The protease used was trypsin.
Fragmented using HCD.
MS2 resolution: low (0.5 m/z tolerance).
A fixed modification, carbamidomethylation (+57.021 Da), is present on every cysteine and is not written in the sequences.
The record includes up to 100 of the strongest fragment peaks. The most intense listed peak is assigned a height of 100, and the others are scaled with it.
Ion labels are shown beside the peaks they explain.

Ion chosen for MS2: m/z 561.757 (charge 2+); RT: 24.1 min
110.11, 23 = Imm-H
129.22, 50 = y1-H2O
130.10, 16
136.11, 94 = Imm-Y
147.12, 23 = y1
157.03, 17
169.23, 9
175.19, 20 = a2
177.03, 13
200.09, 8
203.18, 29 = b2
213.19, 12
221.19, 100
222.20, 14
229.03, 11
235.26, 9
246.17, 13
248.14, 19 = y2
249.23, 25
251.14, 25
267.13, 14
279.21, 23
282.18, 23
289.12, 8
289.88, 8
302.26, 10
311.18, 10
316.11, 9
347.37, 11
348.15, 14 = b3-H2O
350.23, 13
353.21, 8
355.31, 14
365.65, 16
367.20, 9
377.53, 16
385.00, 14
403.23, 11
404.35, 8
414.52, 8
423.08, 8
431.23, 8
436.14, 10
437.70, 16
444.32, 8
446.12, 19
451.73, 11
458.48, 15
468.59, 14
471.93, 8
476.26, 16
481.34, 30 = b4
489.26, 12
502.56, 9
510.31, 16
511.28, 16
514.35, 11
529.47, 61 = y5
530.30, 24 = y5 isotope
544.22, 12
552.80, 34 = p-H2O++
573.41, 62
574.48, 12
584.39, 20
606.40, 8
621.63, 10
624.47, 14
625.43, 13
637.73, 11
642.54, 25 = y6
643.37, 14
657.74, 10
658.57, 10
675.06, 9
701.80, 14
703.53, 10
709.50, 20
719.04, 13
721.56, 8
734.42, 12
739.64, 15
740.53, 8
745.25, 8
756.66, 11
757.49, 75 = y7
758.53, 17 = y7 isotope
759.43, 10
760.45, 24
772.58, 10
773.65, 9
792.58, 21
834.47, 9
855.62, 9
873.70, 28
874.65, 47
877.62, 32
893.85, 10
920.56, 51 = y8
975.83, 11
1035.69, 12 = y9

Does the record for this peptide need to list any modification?
The answer is no.

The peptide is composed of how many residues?
10 residues.

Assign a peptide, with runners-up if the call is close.
1) SDYDLGSHTK: firm, 99%